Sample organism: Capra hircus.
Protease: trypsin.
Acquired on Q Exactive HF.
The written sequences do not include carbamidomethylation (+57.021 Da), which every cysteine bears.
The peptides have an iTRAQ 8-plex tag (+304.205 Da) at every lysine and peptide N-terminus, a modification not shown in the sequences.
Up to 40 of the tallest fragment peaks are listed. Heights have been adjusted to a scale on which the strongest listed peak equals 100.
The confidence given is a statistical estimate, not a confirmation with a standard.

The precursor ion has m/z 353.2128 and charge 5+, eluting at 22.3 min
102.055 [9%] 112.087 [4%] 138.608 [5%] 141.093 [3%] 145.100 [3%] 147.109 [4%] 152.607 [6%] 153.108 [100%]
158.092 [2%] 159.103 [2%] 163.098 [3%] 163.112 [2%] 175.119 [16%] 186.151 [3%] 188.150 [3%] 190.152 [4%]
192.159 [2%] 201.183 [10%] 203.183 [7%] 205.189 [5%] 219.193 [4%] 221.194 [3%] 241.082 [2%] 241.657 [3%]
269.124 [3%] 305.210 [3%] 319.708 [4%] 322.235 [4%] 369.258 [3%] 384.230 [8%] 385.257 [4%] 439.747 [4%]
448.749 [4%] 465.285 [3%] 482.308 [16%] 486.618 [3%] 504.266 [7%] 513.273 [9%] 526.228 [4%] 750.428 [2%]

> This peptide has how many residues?
Length: 9 residues.

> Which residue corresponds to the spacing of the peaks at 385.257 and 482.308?
The residue mass of proline (P) is 97.053, which matches the gap of 97.051.

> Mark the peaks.
175.119	y1 +R
385.257	y3 +PL
482.308	y4 +P
241.657	y4(2+)
319.708	y5(2+) +R
384.230	y6(2+) +E
448.749	y7(2+) +E
513.273	y8(2+) +E
369.258	b1(2+) +K
158.092	y1-NH3
465.285	y4-NH3
750.428	y6-NH3
439.747	y7-H2O(2+)
504.266	y8-H2O(2+)
102.055	imm. E
112.087	imm. R-NH3
305.210	cleaved tag

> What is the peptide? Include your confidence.
KEEERPPLR, probability 0.99